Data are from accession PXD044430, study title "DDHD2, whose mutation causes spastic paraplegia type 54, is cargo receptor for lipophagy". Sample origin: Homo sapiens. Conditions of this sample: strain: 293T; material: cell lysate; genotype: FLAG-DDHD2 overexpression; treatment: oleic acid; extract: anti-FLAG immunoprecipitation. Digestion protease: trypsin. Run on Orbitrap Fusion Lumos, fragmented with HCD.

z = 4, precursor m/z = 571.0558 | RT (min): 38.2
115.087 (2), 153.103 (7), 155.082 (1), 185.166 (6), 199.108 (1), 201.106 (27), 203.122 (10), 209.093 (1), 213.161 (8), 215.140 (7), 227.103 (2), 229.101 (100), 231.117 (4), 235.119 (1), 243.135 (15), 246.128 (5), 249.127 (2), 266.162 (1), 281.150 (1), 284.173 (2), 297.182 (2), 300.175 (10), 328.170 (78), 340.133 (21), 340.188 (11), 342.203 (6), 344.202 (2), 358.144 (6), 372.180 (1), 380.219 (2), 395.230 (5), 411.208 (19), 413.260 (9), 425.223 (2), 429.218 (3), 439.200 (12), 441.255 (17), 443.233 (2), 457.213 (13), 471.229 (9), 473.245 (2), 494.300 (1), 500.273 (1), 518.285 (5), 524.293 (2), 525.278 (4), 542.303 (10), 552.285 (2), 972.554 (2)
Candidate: IEPMVVPGVEFE[Dehydrated]PMLIPHHK (prob. 0.30) or IEPMVVPGVE[Dehydrated]FEPMLIPHHK (prob. 0.10)
Observed mass: 2280.194 Da
Assignments, assuming the first:
243.135	b2
340.188	b3
471.229	b4
215.140	a2
518.285	y4
443.233	a4
552.285	b5-H2O
284.173	y2
972.554	y8
266.162	y2-H2O
500.273	y4-H2O